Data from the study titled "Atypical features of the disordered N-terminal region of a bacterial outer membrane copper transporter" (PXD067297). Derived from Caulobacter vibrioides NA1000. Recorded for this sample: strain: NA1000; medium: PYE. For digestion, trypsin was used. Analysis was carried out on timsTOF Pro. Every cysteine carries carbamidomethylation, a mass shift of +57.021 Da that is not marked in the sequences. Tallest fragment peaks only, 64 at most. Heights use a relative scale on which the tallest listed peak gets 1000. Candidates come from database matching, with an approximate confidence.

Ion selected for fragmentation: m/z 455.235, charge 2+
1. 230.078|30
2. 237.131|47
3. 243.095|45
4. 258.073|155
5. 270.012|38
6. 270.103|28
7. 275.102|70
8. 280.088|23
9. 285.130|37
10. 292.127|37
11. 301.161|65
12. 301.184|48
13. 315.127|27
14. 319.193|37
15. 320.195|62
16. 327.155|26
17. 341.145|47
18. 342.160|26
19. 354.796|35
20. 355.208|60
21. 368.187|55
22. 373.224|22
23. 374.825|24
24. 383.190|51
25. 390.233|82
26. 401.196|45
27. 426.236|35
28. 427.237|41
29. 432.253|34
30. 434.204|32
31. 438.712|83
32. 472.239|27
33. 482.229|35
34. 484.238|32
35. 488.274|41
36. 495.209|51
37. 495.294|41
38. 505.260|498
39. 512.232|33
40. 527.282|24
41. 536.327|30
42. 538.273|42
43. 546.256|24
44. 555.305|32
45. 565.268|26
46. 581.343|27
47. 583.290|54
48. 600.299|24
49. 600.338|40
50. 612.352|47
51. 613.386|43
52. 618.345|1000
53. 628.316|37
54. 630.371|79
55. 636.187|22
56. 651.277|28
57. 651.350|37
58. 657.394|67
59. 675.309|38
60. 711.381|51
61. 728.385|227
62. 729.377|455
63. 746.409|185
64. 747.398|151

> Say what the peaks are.
319.193 = y3; 390.233 = y4; 505.260 = y5; 618.345 = y6; 746.409 = y7; 292.127 = b2; 301.184 = y3-H2O; 600.338 = y6-H2O; 301.161 = y6-NH3^2; 728.385 = y7-H2O; 729.377 = y7-NH3; 275.102 = b2-NH3

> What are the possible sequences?
YQIDATAK
P(correct): 0.99
Close rivals: none

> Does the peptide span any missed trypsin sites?
No site was missed.